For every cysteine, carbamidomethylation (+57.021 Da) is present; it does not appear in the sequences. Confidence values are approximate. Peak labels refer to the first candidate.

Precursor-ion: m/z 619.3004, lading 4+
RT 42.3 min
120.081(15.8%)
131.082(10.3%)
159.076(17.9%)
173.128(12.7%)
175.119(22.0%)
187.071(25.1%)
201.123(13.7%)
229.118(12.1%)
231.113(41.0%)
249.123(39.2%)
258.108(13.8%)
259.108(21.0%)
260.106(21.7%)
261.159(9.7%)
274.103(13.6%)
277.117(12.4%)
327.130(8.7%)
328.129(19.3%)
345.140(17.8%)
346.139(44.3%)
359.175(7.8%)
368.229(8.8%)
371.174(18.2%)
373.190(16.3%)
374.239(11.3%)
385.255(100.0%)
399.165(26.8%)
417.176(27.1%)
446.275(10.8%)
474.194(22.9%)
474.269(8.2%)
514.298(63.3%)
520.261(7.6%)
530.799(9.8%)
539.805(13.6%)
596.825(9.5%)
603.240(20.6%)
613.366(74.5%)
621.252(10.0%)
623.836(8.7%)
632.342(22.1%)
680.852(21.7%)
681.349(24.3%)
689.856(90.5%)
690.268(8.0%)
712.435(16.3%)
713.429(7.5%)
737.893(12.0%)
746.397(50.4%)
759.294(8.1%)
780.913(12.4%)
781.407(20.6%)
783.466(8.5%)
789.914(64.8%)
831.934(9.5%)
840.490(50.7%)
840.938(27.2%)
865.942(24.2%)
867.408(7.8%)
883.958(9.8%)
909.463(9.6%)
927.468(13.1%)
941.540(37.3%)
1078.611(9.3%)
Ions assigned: y1 at 175.12, y3 at 385.26, y4 at 514.30, y5 at 613.37, y6 at 712.44, y7 at 783.47, y8 at 840.49, y9 at 941.54, y10(2+) at 539.81, y11(2+) at 596.83, y12(2+) at 632.34, y13(2+) at 689.86, y14(2+) at 746.40, y15(2+) at 789.91, y17(2+) at 883.96, y18(2+) at 927.47, b2 at 277.12, b6 at 621.25, y3-17 at 368.23, y10-18(2+) at 530.80, y12-17(2+) at 623.84, y13-18(2+) at 680.85, y13-17(2+) at 681.35, y15-18(2+) at 780.91, y15-17(2+) at 781.41, b2-18 at 259.11, b3-18 at 346.14, b4-18 at 417.18, b5-18 at 474.19, b6-18 at 603.24, b7-18 at 690.27, a2 at 249.12, SA-28 internal at 131.08, SA internal at 159.08, SL-28 internal at 173.13, GE internal at 187.07, SL internal at 201.12, LD internal at 229.12, AGE internal at 258.11, GES internal at 274.10, SAGE internal at 345.14, imm F at 120.08
Candidate: EFSAGESSTSLDANHTGAVVEPLR 99%
PTMs: none
Elemental formula: C104H164N30O40
Precursor mass error: +0.2 ppm
Cleavages seen: 17 of 23

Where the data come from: Organism: Homo sapiens. The digesting enzyme was trypsin. How were the ions fragmented? By HCD.